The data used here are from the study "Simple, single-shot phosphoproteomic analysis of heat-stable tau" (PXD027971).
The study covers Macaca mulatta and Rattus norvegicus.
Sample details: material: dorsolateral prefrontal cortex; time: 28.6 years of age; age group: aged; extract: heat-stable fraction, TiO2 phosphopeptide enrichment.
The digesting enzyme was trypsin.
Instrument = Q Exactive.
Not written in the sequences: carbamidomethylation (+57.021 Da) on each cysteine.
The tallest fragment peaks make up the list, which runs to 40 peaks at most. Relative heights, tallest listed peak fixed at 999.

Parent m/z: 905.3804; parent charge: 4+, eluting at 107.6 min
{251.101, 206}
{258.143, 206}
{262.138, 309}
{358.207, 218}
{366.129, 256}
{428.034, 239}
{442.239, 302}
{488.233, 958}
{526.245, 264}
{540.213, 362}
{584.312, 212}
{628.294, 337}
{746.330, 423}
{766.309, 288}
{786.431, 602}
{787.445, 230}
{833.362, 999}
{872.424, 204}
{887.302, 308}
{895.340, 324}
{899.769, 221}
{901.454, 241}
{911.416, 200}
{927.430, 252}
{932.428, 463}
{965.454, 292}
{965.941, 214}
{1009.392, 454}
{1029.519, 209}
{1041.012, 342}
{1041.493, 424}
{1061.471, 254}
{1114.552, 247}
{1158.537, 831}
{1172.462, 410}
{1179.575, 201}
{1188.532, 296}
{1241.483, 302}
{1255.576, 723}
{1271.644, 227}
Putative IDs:
- TTRT[Phospho]PEEGGYSYDISEKTTS[Phospho]PPEVSGYSYEK (prob. 30%)
- TT[Phospho]RTPEEGGYSYDISEKTTS[Phospho]PPEVSGYSYEK (prob. 10%)
- T[Phospho]TRTPEEGGYSYDISEKTTS[Phospho]PPEVSGYSYEK (prob. 10%)
- TTRT[Phospho]PEEGGYSYDIS[Phospho]EKTTSPPEVSGYSYEK (prob. 5%)
- something unlisted (prob. 45%)
The site of the modification is ambiguous.
Measured neutral mass: 3617.492 Da
Peaks accounted for for the first candidate: y4 526.245 | y6 746.330 | y7 833.362 | y8 932.428 | y9 1061.471 | y10 1158.537 | y11 1255.576 | y11++ 628.294 | b4 540.213 | b6 766.309 | b7 895.340 | b9 1009.392 | b10 1172.462 | y2-H2O 258.143 | b4-H3PO4 442.239 | b9-H3PO4 911.416 | b11-H2O 1241.483 | YS internal 251.101 | SYD internal 366.129